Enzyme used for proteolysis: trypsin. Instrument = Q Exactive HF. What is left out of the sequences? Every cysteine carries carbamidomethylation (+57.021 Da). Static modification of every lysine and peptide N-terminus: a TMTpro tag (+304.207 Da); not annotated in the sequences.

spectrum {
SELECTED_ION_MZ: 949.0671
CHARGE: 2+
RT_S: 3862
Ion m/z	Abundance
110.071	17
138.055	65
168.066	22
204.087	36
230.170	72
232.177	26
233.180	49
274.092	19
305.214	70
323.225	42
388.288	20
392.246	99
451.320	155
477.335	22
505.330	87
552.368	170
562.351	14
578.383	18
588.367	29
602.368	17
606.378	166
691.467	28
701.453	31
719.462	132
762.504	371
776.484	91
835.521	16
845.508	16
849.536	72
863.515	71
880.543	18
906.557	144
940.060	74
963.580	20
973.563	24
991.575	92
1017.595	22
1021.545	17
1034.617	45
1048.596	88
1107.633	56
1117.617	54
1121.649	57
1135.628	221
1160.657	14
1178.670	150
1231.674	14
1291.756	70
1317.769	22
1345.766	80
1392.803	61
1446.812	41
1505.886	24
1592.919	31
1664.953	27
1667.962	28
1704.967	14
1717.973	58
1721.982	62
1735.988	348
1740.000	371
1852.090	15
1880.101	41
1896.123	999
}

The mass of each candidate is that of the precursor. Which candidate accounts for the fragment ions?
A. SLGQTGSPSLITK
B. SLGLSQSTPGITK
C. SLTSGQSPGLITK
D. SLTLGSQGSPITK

Option D: SLTLGSQGSPITK. Compare the matched b and y ions: 9 for A, 9 for B, 10 for C and 22 for D.

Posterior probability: 99%
What each peak is:
305.214 tag ion
392.246 b1
451.320 y1
477.335 a2
505.330 b2
552.368 y2
578.383 a3
588.367 b3-18
606.378 b3
691.467 a4
701.453 b4-18
719.462 b4
762.504 y4
776.484 b5
835.521 a6
845.508 b6-18
849.536 y5
863.515 b6
906.557 y6
940.060 precursor-18^2
963.580 a7
973.563 b7-18
991.575 b7
1017.595 y7-17
1034.617 y7
1048.596 b8
1107.633 a9
1117.617 b9-18
1121.649 y8
1135.628 b9
1160.657 y9-18
1178.670 y9
1291.756 y10
1317.769 a11
1345.766 b11
1392.803 y11
1446.812 b12
1505.886 y12